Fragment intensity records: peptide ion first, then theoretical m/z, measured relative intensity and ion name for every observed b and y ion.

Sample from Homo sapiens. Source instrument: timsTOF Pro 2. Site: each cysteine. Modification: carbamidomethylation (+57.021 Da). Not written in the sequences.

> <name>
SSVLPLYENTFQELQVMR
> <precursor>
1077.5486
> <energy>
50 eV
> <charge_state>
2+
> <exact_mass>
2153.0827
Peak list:
274.140 (5259) "b3"; 306.159 (10000) "y2"; 387.224 (5024) "b4"; 405.228 (6445) "y3"
484.277 (3555) "b5"; 533.286 (3364) "y4"; 597.361 (3982) "b6"; 646.370 (5449) "y5"
760.424 (3176) "b7"; 775.413 (5405) "y6"; 889.467 (4028) "b8"; 903.472 (3933) "y7"
1003.509 (1516) "b9"; 1050.540 (3555) "y8"; 1104.557 (4170) "b10"; 1151.588 (4976) "y9"
1265.631 (2417) "y10"; 1394.673 (2939) "y11"; 1670.821 (1327) "y13"

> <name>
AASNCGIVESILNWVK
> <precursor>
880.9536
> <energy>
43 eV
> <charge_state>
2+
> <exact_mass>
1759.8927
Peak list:
432.261 (2627) "y3"; 504.187 (4160) "b5"; 546.303 (5659) "y4"; 561.209 (3394) "b6"
659.388 (3140) "y5"; 674.293 (6494) "b7"; 772.472 (3977) "y6"; 773.361 (3430) "b8"
859.504 (5073) "y7"; 902.404 (2737) "b9"; 988.546 (7554) "y8"; 989.436 (5146) "b10"
1087.615 (10000) "y9"; 1102.520 (3176) "b11"; 1200.699 (4780) "y10"; 1215.604 (3247) "b12"
1257.720 (6753) "y11"; 1417.751 (693) "y12"

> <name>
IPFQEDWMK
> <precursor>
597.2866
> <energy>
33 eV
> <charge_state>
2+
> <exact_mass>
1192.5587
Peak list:
211.144 (2222) "b2"; 278.153 (5430) "y2"; 464.233 (6113) "y3"; 579.260 (10000) "y4"
708.302 (9629) "y5"; 730.341 (3333) "b6"; 836.361 (7100) "y6"; 983.429 (679) "y7"
1047.460 (4197) "b8"; 1080.482 (4692) "y8"

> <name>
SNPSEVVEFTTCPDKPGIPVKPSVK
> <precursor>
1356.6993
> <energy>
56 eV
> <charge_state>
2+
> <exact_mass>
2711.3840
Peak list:
430.266 (7300) "y4"; 558.361 (8799) "y5"; 754.482 (6201) "y7"; 842.389 (10000) "b8"
1149.735 (4800) "y11"

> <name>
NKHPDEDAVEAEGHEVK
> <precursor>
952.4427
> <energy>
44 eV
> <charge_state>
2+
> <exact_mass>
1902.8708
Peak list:
375.224 (6733) "y3"; 380.204 (8911) "b3"; 569.304 (9604) "y5"; 698.347 (10000) "y6"
1206.539 (5049) "b11"; 1335.581 (6338) "b12"; 1524.681 (4951) "y14"

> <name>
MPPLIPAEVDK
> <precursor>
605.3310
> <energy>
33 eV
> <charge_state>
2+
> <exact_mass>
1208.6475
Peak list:
262.140 (10000) "y2"; 552.321 (4031) "b5"; 658.341 (4397) "y6"; 720.411 (6963) "b7"
771.425 (3821) "y7"; 948.522 (7749) "b9"; 981.562 (2722) "y9"; 1078.614 (3560) "y10"

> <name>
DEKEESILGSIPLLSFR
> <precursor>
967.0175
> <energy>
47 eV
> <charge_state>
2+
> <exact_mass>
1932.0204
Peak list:
409.219 (8433) "y3"; 502.214 (4641) "b4"; 631.257 (5620) "b5"; 718.289 (2615) "b6"
732.440 (10000) "y6"; 831.373 (5361) "b7"; 845.524 (4641) "y7"; 932.556 (6406) "y8"
944.457 (3857) "b8"; 989.578 (9282) "y9"; 1102.662 (5425) "y10"; 1201.595 (5098) "b11"
1302.778 (4053) "y12"; 1431.821 (5752) "y13"; 1560.863 (2744) "y14"

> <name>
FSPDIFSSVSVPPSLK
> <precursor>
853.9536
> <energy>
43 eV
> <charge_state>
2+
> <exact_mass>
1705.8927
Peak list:
444.282 (1493) "y4"; 447.187 (1859) "b4"; 541.334 (10000) "y5"; 560.271 (4282) "b5"
640.403 (1719) "y6"; 707.340 (5269) "b6"; 727.435 (2225) "y7"; 794.372 (1240) "b7"
826.503 (1831) "y8"; 913.535 (3154) "y9"; 980.472 (3323) "b9"; 1000.567 (1605) "y10"
1147.636 (2957) "y11"; 1260.720 (2057) "y12"

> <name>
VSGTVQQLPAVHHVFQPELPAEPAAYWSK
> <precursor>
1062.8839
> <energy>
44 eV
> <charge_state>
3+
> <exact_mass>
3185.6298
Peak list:
444.245 (5894) "b5"; 560.277 (10000) "y10(2+)"; 700.362 (7686) "b7"; 727.399 (5522) "b14(2+)"
729.867 (9180) "y13(2+)"; 813.446 (6270) "b8"; 822.414 (8062) "y7"; 864.963 (6494) "b16(2+)"
978.010 (9702) "b18(2+)"; 985.494 (8281) "y17(2+)"; 1034.552 (6719) "b19(2+)"; 1119.547 (746) "y10"
1187.603 (7759) "y21(2+)"; 1458.726 (4180) "y13"

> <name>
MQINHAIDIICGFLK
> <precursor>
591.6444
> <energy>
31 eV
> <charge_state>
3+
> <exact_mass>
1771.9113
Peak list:
312.650 (7930) "b5(2+)"; 348.168 (9429) "b6(2+)"; 373.190 (6372) "b3"; 404.710 (6841) "b7(2+)"
407.265 (9014) "y3"; 462.224 (10000) "b8(2+)"; 464.287 (3782) "y4"; 487.233 (5752) "b4"
575.308 (4353) "b10(2+)"; 624.292 (4299) "b5"; 624.317 (3989) "y5"; 643.850 (4871) "y11(2+)"
683.834 (5649) "b12(2+)"; 695.329 (2280) "b6"; 700.871 (6943) "y12(2+)"; 737.401 (7305) "y6"
757.413 (5234) "y13(2+)"; 808.413 (3523) "b7"; 821.443 (1606) "y14(2+)"; 850.486 (6997) "y7"
923.440 (6733) "b8"; 965.512 (5234) "y8"; 1036.524 (2124) "b9"; 1078.597 (4041) "y9"
1149.609 (2590) "b10"; 1149.634 (2642) "y10"

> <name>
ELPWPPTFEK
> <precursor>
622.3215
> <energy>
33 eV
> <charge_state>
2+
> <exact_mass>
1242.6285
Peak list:
423.224 (2244) "y3"; 621.324 (4790) "y5"; 623.319 (5400) "b5"; 718.377 (10000) "y6"
720.372 (3613) "b6"; 904.456 (6348) "y7"; 1001.509 (3118) "y8"

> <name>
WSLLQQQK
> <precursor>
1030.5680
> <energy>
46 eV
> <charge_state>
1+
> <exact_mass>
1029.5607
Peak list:
387.203 (10000) "b3"; 403.230 (7046) "y3"; 500.287 (8433) "b4"; 644.373 (9155) "y5"
756.404 (5181) "b6"; 757.457 (2229) "y6"; 884.462 (4158) "b7"

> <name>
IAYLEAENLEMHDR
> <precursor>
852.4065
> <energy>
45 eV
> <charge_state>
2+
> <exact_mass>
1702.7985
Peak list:
290.146 (5396) "y2"; 348.192 (10000) "b3"; 427.205 (8203) "y3"; 461.276 (7412) "b4"
558.245 (4246) "y4"; 590.318 (9282) "b5"; 661.356 (7627) "b6"; 687.288 (4172) "y5"
800.372 (4749) "y6"; 914.415 (4172) "y7"; 1043.458 (9858) "y8"; 1114.495 (7769) "y9"
1243.537 (5181) "y10"; 1356.621 (3381) "y11"

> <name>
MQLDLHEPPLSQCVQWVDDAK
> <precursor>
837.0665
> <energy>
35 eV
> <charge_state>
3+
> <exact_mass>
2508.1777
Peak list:
260.106 (3750) "b2"; 431.209 (2361) "y7(2+)"; 448.204 (4167) "y4"; 480.743 (4675) "y8(2+)"
482.731 (5186) "b8(2+)"; 531.258 (10000) "b9(2+)"; 547.272 (2500) "y5"; 560.758 (4954) "y9(2+)"
624.788 (6943) "y10(2+)"; 668.304 (3611) "y11(2+)"; 695.345 (5000) "b12(2+)"; 733.352 (5464) "y6"
738.360 (4353) "b6"; 775.361 (4861) "b13(2+)"; 821.898 (7222) "y14(2+)"; 861.410 (6665) "y7"
867.403 (2917) "b7"; 888.924 (6621) "b15(2+)"; 960.479 (3843) "y8"; 964.456 (3704) "b8"
1011.491 (3379) "y17(2+)"; 1031.498 (2314) "b17(2+)"; 1089.011 (4353) "b18(2+)"; 1120.509 (6992) "y9"
1125.547 (6157) "y19(2+)"; 1146.525 (4490) "b19(2+)"; 1174.593 (2037) "b10"; 1189.576 (8008) "y20(2+)"
1261.625 (1204) "b11"